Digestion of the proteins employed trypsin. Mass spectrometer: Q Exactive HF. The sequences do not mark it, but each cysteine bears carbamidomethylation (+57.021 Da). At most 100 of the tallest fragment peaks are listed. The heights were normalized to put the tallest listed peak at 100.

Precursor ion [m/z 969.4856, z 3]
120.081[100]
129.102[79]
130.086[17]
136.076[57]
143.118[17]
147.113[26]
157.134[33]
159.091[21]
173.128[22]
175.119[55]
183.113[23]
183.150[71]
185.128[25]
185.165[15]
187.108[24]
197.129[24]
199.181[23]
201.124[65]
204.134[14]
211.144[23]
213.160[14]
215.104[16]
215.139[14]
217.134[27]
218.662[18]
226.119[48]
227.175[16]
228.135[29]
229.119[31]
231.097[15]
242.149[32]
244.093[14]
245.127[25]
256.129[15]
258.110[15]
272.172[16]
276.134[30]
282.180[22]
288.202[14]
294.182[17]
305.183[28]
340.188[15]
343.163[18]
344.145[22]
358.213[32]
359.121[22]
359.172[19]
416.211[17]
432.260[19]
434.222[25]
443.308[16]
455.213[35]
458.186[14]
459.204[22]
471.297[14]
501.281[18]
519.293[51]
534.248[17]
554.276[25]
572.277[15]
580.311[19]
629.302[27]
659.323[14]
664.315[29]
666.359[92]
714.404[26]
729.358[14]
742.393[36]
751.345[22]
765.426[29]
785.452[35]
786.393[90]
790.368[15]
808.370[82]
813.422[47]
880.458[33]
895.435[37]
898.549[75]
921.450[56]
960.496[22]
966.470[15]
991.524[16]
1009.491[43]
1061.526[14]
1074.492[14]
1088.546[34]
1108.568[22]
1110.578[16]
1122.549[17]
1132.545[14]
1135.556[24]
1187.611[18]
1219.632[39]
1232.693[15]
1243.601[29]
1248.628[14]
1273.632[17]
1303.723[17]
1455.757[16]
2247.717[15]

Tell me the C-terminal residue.
It is lysine (K).

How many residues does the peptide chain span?
27 residues long.

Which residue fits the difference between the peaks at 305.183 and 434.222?
The spacing of 129.039 matches glutamate (E), whose residue mass is 129.043.

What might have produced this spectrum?
YAHSIGLAFQVQDDILDVIGSTEETGK
Probability correct: 99%

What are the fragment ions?
120.08 → immonium F
129.10 → y1-H2O
130.09 → y1-NH3
136.08 → immonium Y
147.11 → y1
187.11 → y2-NH3
204.13 → y2
242.15 → int. GLA
305.18 → y3
343.16 → int. VQD
344.15 → int. DDI
359.12 → int. QDD
416.21 → y4-H2O
434.22 → y4
458.19 → int. VQDD
459.20 → b4
554.28 → b5-H2O
572.28 → b5
629.30 → b6
664.32 → y6
742.39 → b7
751.35 → y7
790.37 → y8-H2O
808.37 → y8
813.42 → b8
921.45 → y9
960.50 → b9
1088.55 → b10
1135.56 → y11
1187.61 → b11
1248.63 → y12

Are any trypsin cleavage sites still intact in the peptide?
No.

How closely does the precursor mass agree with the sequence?
Since the calculated m/z is 969.4855, the error works out to +0.2 ppm.

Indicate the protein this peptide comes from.
Geranyltranstransferase (ispA, B4EU32, Proteus mirabilis), residues 219 to 245.